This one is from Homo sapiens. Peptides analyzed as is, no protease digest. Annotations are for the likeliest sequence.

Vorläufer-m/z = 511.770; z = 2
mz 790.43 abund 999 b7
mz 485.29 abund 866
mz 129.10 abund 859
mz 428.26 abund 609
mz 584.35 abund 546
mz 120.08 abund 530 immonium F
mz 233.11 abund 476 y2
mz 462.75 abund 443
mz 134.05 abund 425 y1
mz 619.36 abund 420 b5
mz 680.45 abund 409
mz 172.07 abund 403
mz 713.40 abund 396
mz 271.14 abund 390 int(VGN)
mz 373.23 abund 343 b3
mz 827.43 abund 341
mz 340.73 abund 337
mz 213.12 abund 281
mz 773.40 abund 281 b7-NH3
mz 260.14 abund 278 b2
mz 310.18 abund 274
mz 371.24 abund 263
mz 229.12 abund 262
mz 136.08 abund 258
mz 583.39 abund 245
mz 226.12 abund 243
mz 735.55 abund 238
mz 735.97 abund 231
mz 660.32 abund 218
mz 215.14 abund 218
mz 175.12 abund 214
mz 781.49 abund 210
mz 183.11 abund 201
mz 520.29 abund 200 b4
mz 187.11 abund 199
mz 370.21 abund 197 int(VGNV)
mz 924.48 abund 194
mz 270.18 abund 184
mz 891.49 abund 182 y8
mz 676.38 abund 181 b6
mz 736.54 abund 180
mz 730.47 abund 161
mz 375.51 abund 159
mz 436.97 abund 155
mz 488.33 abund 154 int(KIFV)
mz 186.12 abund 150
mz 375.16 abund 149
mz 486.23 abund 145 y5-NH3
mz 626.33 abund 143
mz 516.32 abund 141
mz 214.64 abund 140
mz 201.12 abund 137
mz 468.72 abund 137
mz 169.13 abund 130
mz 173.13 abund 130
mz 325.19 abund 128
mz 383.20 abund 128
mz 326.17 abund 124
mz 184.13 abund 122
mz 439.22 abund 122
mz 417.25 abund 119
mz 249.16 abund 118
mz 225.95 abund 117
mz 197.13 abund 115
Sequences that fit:
* MKIFVGNVD (almost certain)
Mods: none; Calculated mass: 1021.5267 Da; Share of listed intensity explained: 30%; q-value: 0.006; Organism: Homo sapiens